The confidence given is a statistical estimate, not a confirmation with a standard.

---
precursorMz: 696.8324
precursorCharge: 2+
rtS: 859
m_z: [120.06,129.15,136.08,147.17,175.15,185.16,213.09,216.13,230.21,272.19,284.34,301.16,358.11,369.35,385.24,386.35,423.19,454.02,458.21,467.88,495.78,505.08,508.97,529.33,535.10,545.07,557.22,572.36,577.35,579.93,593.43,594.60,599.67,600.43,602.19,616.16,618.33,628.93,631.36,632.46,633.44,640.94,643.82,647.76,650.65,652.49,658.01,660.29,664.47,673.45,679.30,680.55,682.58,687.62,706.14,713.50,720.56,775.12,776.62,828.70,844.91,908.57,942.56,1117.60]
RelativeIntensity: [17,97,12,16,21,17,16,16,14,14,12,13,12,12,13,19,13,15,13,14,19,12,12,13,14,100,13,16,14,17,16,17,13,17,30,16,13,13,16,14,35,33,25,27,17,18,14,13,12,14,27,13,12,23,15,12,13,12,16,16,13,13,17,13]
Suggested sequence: KFC[+57.0215]DELNTTHK, 99%
PTMs: carbamidomethylation on C3
Calculated monoisotopic mass: 1391.6503 Da
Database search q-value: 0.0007
Source protein: Probable protease SohB (sohB, P57370)
Order not shown by the fragments: K1-F2, C3-E5, N7-T8
Fragment matches:
147.17	y1 +K
284.34	y2 +H
385.24	y3 +T
600.43	y5 +NT
713.50	y6 +L
1117.60	y9 +C[+57.0215]DE
129.15	y1-H2O
120.06	imm. F

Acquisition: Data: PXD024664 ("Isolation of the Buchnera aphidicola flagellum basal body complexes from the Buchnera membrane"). Derived from Buchnera aphidicola str. APS (Acyrthosiphon pisum). Sample conditions: strain: APS (symbiont of Acyrthosiphon pisum); material: Buchnera cells isolated from pea aphids; host: Acyrthosiphon pisum line LSR1, 4th instar. Cleaved with trypsin. Instrument of acquisition: Orbitrap Fusion. Fragment masses are of low resolution, good to about 0.5 m/z.